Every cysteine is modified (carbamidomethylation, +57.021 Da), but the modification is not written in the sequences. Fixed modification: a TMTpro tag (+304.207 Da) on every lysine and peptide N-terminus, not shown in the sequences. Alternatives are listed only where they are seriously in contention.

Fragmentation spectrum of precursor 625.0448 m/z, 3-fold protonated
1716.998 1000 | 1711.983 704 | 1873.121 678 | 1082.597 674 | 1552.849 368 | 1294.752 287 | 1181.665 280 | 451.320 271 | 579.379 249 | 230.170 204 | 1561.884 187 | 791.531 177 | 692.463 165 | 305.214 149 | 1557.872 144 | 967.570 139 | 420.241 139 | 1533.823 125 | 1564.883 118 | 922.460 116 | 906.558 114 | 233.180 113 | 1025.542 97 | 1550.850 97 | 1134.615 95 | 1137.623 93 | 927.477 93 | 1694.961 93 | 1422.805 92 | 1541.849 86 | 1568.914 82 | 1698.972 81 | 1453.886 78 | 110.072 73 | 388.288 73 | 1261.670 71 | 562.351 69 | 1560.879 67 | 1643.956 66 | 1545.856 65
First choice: DKDDVIQK
Certainty: confident
Also possible: none close
PTMs: only the fixed ones
Formula: C64[13C]21H144N14[15N]6O25
Calculated monoisotopic mass: 1872.1138 Da
Error: -0.7 ppm
Bond coverage: 6 of 7
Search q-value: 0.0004
From protein: CAP-Gly domain-containing linker protein 1 isoform X1 (CLIP1, A0A9F5INY3)
Residues: 1268-1275
Organism: Python bivittatus
Precursor neutral mass: 1872.113 Da
Residues whose order the peaks leave open: K2-D3
Explained peaks:
451.320	y1
579.379	y2
692.463	y3
791.531	y4
906.558	y5
1453.886	y7
420.241	b1
967.570	b3
1082.597	b4
1181.665	b5
1294.752	b6
1422.805	b7
562.351	y2-17
1873.121	parent
305.214	whole tag

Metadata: Sample from Python bivittatus. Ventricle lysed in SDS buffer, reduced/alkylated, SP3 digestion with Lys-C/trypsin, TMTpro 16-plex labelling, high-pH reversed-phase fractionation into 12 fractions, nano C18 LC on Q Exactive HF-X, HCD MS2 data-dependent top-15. Sample details: material: heart ventricle tissue; mixed: pooled feeding timepoints (TMT multiplex). Cleaved with trypsin. The instrument used was Q Exactive HF-X. Fragments with a clear isotope pattern were recalculated as singly charged ions.